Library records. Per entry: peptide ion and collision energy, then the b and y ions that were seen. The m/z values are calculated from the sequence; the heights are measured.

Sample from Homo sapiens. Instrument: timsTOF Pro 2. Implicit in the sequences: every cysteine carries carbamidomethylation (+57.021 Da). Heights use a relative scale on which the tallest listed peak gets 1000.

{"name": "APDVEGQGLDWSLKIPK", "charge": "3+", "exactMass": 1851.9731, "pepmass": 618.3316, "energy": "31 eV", "peaks": [[244.1656,755,"y_2"],[284.1241,582,"b_3"],[357.2496,265,"y_3"],[383.1925,561,"b_4"],[436.2737,418,"y_7^2"],[485.3446,204,"y_4"],[493.7871,898,"y_8^2"],[512.2351,459,"b_5"],[578.8398,326,"y_10^2"],[598.4286,418,"y_5"],[642.8691,735,"y_11^2"],[671.3799,592,"y_12^2"],[685.4607,449,"y_6"],[697.3151,531,"b_7"],[735.9012,245,"y_13^2"],[785.4354,275,"y_14^2"],[805.4147,1000,"b_15^2"],[842.9489,479,"y_15^2"],[867.4207,102,"b_9"],[871.5400,521,"y_7"],[982.4476,112,"b_10"],[986.5670,224,"y_8"],[1156.6725,704,"y_10"],[1341.7526,428,"y_12"],[1470.7952,133,"y_13"]]}

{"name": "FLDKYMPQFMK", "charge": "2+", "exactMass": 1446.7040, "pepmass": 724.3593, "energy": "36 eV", "peaks": [[261.1598,430,"b_2"],[278.1533,411,"y_2"],[376.1867,93,"b_3"],[425.2217,636,"y_3"],[504.2816,505,"b_4"],[553.2803,308,"y_4"],[650.3331,1000,"y_5"],[667.3450,598,"b_5"],[781.3735,944,"y_6"],[798.3855,355,"b_6"],[895.4382,402,"b_7"],[944.4369,393,"y_7"],[1023.4968,654,"b_8"],[1072.5319,122,"y_8"],[1170.5652,636,"b_9"],[1187.5587,271,"y_9"],[1300.6428,402,"y_10"],[1301.6057,122,"b_10"]]}

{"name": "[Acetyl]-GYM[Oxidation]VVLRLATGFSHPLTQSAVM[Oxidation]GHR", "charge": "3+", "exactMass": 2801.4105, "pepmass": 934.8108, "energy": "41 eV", "peaks": [[387.1898,792,"y_7^2"],[439.2336,512,"b_7^2"],[558.2849,305,"y_10^2"],[608.2748,610,"b_5"],[610.3288,1000,"b_11^2"],[686.3403,549,"y_6"],[844.4349,524,"b_15^2"],[1059.0460,817,"b_19^2"],[1115.5626,610,"y_10"],[1212.6154,976,"y_11"],[1270.6649,476,"y_23^2"],[1436.7063,305,"y_13"]]}

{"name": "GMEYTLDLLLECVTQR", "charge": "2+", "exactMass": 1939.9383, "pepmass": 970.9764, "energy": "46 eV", "peaks": [[189.0692,559,"b_2"],[318.1118,143,"b_3"],[404.2252,130,"y_3"],[503.2936,1000,"y_4"],[582.2228,156,"b_5"],[792.3669,377,"y_6"],[905.4509,844,"y_7"],[1018.5350,753,"y_8"],[1036.5020,571,"b_9"],[1246.6460,493,"y_10"],[1278.6287,364,"b_11"]]}